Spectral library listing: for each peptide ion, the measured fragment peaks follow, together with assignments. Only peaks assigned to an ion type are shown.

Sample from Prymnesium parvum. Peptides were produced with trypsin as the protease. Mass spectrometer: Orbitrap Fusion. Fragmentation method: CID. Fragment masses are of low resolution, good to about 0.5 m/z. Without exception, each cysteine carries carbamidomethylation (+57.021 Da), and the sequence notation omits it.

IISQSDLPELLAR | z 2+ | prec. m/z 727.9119
227.20 75 b(2)
246.16 68 y(2)
314.15 70 b(3)
359.32 103 y(3)
614.87 237 y(11) 2+
644.42 161 b(6)
698.48 999 y(6)
699.37 273 y(6) iso1
719.04 113 prec-H2O 2+
739.36 85 b(7)-H2O
757.43 253 b(7)
758.27 61 b(7) iso1
926.51 313 y(8)
927.44 99 y(8) iso1
1013.59 326 y(9)
1014.51 168 y(9) iso1
1096.57 87 b(10)
1228.61 354 y(11)
1280.61 82 b(12)
Estimated confidence: 99%

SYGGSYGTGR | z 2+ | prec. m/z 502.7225
175.10 39 y(1)
223.08 613 a(2)
232.18 36 y(2)
251.15 339 b(2)
308.06 75 b(3)
333.19 43 y(3)
365.14 46 b(4)
390.21 163 y(4)
434.15 43 b(5)-H2O
452.18 57 b(5)
493.67 423 prec-H2O 2+
553.33 137 y(5)
597.33 44 b(6)-H2O
615.26 49 b(6)
640.32 57 y(6)
697.45 83 y(7)
736.38 74 y(8)-H2O
745.35 33 a(8)
754.33 999 y(8)
Estimated confidence: 99%